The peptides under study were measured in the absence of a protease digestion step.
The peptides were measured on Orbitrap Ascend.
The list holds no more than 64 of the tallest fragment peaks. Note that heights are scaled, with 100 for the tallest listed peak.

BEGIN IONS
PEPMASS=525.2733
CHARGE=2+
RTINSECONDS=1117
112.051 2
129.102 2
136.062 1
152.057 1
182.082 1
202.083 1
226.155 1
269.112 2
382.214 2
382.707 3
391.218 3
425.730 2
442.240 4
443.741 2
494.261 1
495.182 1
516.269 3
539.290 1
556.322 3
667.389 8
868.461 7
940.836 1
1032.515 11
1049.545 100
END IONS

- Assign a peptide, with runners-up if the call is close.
  REVGPKNSY
Certainty: 0.99

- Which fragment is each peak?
  b6 at 667.39, b8 at 868.46, b4 at 442.24, b7++ at 391.22, precursor-H2O++ at 516.27, b7-H2O++ at 382.21, y2 at 269.11, b8-H2O++ at 425.73, y1 at 182.08, b5 at 539.29

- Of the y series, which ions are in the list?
  y1 and y2.

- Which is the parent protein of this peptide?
  Serine/threonine-protein kinase Chk2 (CHEK2, O96017), residues 148 to 156.

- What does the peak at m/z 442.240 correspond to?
  For m/z 442.240, the assignment is b4: the first 4 residues (REVG), charge 1+.

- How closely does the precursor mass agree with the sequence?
  The expected m/z is 525.2724, making the error +1.8 ppm.